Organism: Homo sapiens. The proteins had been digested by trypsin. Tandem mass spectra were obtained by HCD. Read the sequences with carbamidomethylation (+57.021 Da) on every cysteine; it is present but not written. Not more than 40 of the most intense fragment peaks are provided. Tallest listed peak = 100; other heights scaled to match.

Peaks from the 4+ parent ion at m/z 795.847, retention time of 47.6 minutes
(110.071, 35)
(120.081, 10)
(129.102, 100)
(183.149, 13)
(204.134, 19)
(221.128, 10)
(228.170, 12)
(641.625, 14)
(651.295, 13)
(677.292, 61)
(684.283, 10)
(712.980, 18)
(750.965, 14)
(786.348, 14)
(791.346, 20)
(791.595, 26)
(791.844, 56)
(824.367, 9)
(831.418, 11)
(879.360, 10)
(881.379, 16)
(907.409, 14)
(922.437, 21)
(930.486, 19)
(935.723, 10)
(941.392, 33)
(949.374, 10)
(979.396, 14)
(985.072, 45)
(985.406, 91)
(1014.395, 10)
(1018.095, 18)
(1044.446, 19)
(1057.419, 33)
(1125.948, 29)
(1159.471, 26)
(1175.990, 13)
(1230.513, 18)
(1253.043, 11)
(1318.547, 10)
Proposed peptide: KVMWNTAVHSEFMHDHADYGFPSCEGK - 0.99
PTMs: only the fixed ones
Matched intensity: 86%
Backbone bonds with an ion: 16 of 26
Source protein: Glutathione reductase, mitochondrial (GSR, P00390)
Taxon: Homo sapiens
Precursor neutral mass: 3179.359 Da
Marked peaks: immonium H 110.071 | immonium F 120.081 | y1-18 129.102 | y2 204.134 | b2 228.170 | y6 677.292 | y12^2 684.283 | b18^3 712.980 | y19^3 750.965 | b20^3 786.348 | prec-18^4 791.346 | prec-17^4 791.595 | prec-17^4 iso1 791.844 | y7 824.367 | b7 831.418 | y23^3 879.360 | y8 881.379 | b15^2 907.409 | b8 930.486 | y24^3 941.392 | y16^2 949.374 | y25^3 985.072 | y25^3 iso1 985.406 | y26^3 1018.095 | y9 1044.446 | y18^2 1057.419 | y19^2 1125.948 | y10 1159.471 | y11 1230.513 | y23^2 1318.547